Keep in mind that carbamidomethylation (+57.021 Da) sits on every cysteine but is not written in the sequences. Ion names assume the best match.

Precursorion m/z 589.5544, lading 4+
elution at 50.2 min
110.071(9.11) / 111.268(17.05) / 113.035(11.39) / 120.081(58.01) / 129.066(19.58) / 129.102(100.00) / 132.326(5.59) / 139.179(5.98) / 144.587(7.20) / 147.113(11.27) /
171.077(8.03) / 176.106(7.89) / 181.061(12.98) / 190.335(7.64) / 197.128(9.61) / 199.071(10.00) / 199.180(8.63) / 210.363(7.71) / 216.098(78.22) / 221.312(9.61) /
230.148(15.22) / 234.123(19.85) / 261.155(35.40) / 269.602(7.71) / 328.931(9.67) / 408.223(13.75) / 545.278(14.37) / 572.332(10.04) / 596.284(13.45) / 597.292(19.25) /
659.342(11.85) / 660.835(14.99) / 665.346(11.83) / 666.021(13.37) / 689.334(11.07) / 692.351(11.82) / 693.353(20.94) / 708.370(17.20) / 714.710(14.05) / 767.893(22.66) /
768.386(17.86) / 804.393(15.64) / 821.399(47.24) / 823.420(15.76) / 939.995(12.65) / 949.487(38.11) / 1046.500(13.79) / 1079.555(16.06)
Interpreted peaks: 147.113 = y1, 261.155 = y2, 408.223 = y3, 545.278 = y4, 692.351 = y5, 949.487 = y7, 660.835 = y10++, 767.893 = y12++, 216.098 = b2, 693.353 = b6, 821.399 = b7, 129.102 = y1-H2O, 199.071 = b2-NH3, 804.393 = b7-NH3, 823.420 = b14-H2O++, 230.148 = internal TK, 110.071 = imm(H), 120.081 = imm(F)
Shortlist: {"TNFTTKQLTELEKEFHFNK": 0.99}
Modified residues: none
Formula: C107H163N27O33
Explained intensity: 60%
Source protein: Homeobox protein Hox-A1 (HOXA1, P49639)
Precursor neutral mass: 2354.188 Da
Residues whose order the peaks leave open: T1-N2, F3-K6, L8-T9, E10-E12, K13-E14

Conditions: The sample material stems from Homo sapiens. Protein digestion was performed with trypsin. Fragmentation type: HCD.